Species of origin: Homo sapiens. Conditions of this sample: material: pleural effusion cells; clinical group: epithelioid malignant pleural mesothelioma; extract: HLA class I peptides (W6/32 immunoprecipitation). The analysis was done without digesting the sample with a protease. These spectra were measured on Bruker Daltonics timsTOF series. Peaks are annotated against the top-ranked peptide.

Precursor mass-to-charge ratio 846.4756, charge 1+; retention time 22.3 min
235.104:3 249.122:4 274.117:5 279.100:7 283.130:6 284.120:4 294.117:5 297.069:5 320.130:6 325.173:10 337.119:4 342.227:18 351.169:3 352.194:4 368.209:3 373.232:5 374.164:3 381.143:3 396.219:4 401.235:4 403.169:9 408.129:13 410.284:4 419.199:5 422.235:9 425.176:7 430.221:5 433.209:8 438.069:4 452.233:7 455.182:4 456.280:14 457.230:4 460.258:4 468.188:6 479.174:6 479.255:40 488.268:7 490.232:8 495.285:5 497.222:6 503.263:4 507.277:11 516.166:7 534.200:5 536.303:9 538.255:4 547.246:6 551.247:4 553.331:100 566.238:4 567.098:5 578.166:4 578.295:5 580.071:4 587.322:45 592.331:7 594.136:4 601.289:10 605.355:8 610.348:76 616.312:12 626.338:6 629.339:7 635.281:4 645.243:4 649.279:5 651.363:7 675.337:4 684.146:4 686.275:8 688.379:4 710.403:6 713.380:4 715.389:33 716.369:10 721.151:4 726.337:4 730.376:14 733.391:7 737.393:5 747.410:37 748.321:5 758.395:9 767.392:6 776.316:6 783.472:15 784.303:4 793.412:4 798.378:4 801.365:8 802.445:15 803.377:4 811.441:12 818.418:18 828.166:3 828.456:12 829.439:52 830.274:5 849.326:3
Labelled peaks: 456.280 [y4]; 553.331 [y5 +P]; 610.348 [y6 +G]; 747.410 [y7 +H]; 488.268 [b5]; 587.322 [b6 +V]; 715.389 [b7 +Q]; 536.303 [y5-17]; 730.376 [y7-17]; 460.258 [a5]; 828.456 [p-18]; 829.439 [p-17]; 422.235 [int(PPVQ)]
ID: VHGPPVQL, near certain
Modifications: none; Chemical formula: C39H63N11O10; Calculated monoisotopic mass: 845.4759 Da; Precursor mass error: -9.0 ppm; Matched intensity: 42%; Cleavages seen: 7 of 7; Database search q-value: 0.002; Protein: Protein KRI1 homolog (KRI1, Q8N9T8); Location: 268-275; Residues the ladder does not order: none